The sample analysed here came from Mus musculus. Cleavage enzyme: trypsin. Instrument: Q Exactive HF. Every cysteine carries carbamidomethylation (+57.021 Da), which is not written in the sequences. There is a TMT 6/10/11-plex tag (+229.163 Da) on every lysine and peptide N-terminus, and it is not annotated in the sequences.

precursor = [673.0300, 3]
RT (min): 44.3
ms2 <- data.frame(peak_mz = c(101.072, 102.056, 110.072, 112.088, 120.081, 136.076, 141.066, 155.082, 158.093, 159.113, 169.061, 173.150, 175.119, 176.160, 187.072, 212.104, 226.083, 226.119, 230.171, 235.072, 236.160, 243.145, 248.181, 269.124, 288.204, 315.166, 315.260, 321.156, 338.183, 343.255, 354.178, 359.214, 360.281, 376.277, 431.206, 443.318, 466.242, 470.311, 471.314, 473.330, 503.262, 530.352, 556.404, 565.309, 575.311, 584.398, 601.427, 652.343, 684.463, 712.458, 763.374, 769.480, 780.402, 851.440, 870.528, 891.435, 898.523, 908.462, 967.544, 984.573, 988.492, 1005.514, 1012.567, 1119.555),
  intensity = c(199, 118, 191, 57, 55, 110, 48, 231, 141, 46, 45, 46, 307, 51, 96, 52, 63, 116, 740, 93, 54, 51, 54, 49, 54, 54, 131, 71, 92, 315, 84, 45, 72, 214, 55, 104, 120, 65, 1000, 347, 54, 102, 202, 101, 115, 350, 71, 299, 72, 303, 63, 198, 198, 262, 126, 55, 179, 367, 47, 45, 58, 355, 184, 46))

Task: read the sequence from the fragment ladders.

Precursor neutral mass is 2016.068 Da (m/z 673.0300, charge state 3+).

y ladder (C-terminus first), start = water + proton (19.018):
y1 175.119: +156.101 = R
y2 338.183: +163.064 = Y
y3 466.242: +128.059 = Q
y4 565.309: +99.067 = V
y5 652.343: +87.034 = S
y6 780.402: +128.059 = Q
y7 851.440: +71.038 = A
y8 908.462: +57.022 = G
y9 1005.514: +97.052 = P
y10 1119.555: +114.041 = N
From the last y ion to the intact peptide (MH+): 897.52 = an unread stretch

b ions in order from the N-terminus, measured from a proton (1.007):
b1 343.255: +342.248 = L/I with the terminal +229.16
b2 471.314: +128.059 = Q
b3 584.398: +113.084 = L/I
b4 712.458: +128.060 = Q
b5 769.480: +57.022 = G
b6 898.523: +129.043 = E
b7 1012.567: +114.044 = N

The match is LQIQGENPGAQSVQYR (calculated mass 2016.059 Da). These steps cannot tell L from I.

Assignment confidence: high, 99%
Annotation: immonium Q at 101.072, immonium E at 102.056, immonium R-NH3 at 112.088, immonium Y at 136.076, internal PG at 155.082, y1-NH3 at 158.093, internal GE-H2O at 169.061, y1 at 175.119, internal GE at 187.072, internal NP at 212.104, internal PGA at 226.119, whole tag at 230.171, internal NPG at 269.124, internal QSV at 315.166, a1 at 315.260, y2-NH3 at 321.156, y2 at 338.183, b1 at 343.255, internal PGAQ at 354.178, a2 at 443.318, y3 at 466.242, b2 at 471.314, y9²⁺ at 503.262, a3 at 556.404, y4 at 565.309, b3 at 584.398, y5 at 652.343, a4 at 684.463, b4 at 712.458, y6-NH3 at 763.374, b5 at 769.480, y6 at 780.402, y7 at 851.440, a6 at 870.528, y8-NH3 at 891.435, b6 at 898.523, y8 at 908.462, a7 at 984.573, y9-NH3 at 988.492, y9 at 1005.514, b7 at 1012.567, y10 at 1119.555